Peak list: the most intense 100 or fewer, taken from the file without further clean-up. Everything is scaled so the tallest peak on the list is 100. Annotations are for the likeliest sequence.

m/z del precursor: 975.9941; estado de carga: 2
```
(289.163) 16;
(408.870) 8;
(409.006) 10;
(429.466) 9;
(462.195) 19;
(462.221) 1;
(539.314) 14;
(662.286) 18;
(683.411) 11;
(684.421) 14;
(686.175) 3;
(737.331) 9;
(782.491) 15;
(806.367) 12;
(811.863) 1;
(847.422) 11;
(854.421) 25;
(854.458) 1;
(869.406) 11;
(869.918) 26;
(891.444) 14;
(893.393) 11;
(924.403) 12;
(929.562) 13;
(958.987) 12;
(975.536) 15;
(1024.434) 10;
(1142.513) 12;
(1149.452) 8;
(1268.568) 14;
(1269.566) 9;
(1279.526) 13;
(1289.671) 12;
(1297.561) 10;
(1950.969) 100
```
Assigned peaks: 289.163 (y2), 683.411 (y6), 782.491 (y7), 929.562 (y8), 1289.671 (y12), 847.422 (y15^2), 806.367 (b7), 893.393 (b8), 1268.568 (b11), 1950.969 (parent), 462.195 (int FEQG), 1269.566 (b11 13C)
Match: (+57.02)-LSFEQGSSEFVPVVVNR (70%); alternatively none of these (30%)

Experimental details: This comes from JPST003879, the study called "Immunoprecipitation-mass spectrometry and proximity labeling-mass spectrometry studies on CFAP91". Sample origin: Mus musculus. The sample: method: nanoLC-MS/MS, timsTOF Pro. Digestion was done with trypsin.